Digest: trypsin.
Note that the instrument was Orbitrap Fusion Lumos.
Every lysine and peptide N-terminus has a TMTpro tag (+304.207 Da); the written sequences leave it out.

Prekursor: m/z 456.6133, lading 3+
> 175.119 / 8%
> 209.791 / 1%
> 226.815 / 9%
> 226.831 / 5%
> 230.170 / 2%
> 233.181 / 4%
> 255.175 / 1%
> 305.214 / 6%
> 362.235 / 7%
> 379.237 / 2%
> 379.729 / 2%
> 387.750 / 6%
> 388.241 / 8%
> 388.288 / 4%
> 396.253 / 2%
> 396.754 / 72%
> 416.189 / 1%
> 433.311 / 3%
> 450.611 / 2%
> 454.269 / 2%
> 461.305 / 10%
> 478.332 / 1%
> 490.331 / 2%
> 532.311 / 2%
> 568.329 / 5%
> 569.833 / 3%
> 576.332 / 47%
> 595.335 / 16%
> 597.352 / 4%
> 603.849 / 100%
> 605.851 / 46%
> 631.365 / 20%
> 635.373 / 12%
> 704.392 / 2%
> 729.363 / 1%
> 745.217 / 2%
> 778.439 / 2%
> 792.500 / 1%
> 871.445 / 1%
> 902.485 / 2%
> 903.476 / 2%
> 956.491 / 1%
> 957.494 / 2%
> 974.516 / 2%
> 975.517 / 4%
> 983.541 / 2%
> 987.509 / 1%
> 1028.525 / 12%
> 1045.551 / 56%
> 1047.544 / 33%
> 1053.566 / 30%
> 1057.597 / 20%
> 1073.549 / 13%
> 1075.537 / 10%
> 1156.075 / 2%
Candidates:
  GVDQGKR | high, 95%
Modified residues: only the fixed ones
Molecular formula: C46[13C]14H104N14[15N]4O17
Theoretical neutral mass: 1366.8178 Da
Error: +0.2 ppm
Bonds covered: 5 of 6
Assignments: y1+ 175.12; y4+ 792.50; y4++ 396.75; y5++ 454.27; b1+ 362.24; b2+ 461.31; b3+ 576.33; b4+ 704.39; b6++ 597.35; y4-NH3++ 388.24; a2+ 433.31; prec-H2O+++ 450.61; intact tag 305.21